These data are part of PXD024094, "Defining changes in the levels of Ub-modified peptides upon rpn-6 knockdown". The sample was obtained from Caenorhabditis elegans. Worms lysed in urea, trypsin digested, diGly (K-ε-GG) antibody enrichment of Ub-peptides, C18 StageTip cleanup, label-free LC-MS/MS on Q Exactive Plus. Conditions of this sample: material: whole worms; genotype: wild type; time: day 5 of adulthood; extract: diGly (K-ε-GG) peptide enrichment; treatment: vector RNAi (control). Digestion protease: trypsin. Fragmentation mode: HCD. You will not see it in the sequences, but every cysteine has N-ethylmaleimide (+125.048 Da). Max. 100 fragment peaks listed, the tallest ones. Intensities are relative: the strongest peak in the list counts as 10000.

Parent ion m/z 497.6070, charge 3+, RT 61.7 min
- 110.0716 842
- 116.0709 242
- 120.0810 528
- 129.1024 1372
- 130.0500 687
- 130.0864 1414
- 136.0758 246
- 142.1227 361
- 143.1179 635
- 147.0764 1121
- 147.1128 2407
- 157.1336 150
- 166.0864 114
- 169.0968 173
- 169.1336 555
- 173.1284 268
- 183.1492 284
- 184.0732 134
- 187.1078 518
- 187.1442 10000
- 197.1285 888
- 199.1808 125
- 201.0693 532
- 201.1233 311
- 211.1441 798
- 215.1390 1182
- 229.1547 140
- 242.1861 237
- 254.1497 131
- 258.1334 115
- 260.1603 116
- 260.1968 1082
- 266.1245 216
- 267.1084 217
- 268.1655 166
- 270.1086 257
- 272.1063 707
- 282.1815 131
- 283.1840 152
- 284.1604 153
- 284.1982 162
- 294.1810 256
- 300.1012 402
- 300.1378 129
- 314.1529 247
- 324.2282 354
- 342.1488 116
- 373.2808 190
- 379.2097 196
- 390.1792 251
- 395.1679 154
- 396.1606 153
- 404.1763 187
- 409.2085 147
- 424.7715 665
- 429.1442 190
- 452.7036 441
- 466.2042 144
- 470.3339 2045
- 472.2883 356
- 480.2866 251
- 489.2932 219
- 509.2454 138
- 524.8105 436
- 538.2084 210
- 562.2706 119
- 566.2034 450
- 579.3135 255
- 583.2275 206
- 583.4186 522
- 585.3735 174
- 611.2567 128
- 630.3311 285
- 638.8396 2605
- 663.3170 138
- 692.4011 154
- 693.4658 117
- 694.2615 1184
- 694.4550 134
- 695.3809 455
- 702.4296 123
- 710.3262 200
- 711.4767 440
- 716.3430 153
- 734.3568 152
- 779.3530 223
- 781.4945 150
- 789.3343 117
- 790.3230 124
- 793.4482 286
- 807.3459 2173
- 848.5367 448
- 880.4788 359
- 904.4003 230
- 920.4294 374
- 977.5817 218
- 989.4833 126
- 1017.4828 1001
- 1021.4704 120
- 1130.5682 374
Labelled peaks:
- y_1, 147.1128
- y_2, 260.1968
- y_3, 373.2808
- y_3^2, 187.1442
- y_4, 470.3339
- y_5, 583.4186
- y_6, 711.4767
- y_7, 848.5367
- y_7^2, 424.7715
- y_8, 977.5817
- y_8^2, 489.2932
- y_9^2, 524.8105
- y_10^2, 638.8396
- y_11^2, 695.3809
- b_2, 215.1390
- b_8, 1021.4704
- y_1-H2O, 129.1024
- y_1-NH3, 130.0864
- y_2-H2O, 242.1861
- y_6-NH3, 694.4550
- y_8-H2O^2, 480.2866
- y_10-NH3^2, 630.3311
- b_2-H2O, 197.1285
- internal IP-CO, 183.1492
- internal IP, 211.1441
- internal HQ, 266.1245
- internal EH, 267.1084
- internal CA-CO, 272.1063
- internal CA, 300.1012
- internal LC-CO, 314.1529
- internal IPL, 324.2282
- internal LC, 342.1488
- internal HQI, 379.2097
- internal EHQ, 395.1679
- internal CAE, 429.1442
- internal AEHQ, 466.2042
- internal CAEH, 566.2034
- imm(H), 110.0716
Possible peptides:
* TLCAEHQIPLIK (confidence 99%)
Mods: only the fixed ones; Elemental formula: C67H111N17O19S; Mass error: +1.9 ppm; Bonds covered: 11 of 11; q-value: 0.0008; Residues the ladder does not order: none